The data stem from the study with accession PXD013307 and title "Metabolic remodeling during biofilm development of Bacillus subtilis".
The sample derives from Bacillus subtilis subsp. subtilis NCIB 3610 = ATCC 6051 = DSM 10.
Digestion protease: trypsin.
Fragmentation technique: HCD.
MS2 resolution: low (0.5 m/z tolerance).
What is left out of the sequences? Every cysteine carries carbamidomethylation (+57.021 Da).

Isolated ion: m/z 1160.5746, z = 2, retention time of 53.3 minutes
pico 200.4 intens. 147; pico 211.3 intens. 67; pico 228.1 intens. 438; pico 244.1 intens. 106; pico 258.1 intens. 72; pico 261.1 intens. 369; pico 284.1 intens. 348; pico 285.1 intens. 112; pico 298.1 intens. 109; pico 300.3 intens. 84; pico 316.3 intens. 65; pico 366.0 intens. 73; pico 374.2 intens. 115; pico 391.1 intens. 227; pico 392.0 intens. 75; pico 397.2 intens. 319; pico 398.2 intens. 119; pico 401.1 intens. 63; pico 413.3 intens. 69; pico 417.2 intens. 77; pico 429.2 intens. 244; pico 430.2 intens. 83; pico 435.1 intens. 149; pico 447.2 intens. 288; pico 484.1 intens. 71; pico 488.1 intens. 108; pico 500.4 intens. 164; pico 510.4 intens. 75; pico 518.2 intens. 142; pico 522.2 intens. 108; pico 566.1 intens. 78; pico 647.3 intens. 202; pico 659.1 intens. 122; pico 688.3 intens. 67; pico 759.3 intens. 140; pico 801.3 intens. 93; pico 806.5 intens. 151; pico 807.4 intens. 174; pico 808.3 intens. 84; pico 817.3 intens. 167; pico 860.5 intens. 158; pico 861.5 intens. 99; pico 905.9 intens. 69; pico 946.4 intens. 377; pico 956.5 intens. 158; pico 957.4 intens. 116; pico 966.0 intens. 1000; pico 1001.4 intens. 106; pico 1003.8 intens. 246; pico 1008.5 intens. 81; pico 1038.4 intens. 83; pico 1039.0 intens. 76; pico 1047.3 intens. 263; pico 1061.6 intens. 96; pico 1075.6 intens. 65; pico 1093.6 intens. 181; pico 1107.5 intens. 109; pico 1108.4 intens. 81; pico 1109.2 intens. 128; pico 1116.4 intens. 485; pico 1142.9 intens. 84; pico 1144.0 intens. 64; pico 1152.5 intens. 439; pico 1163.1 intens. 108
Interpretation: NIYPLSHMQEGMLFHSFLR
Confidence in the match: very strong, 99%
Molecular formula: C106H158N28O27S2 | Precursor mass error: +2.3 ppm | Explained intensity: 26% | Cleavages seen: 9 of 18 | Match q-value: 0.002 | Source protein: Plipastatin synthase subunit E (ppsE, O31827) | Precursor neutral mass: 2319.135 Da | Order taken from the database: N1-I2, H7-M8, Q9-E10, G11-L13, F14-H15, S16-R19
Fragment assignments:
211.3	b2-NH3+
228.1	b2+
374.2	b3-NH3+
391.1	b3+
392.0	b3+ iso1
417.2	y3-H2O+
488.1	b4+
522.2	y4+
688.3	b6+
806.5	y6+
807.4	b7-H2O+
808.3	b7-H2O+ iso1
860.5	y14++
956.5	b8+
957.4	b8+ iso1
1107.5	y9+
1108.4	y9+ iso1
1152.5	precursor-NH3++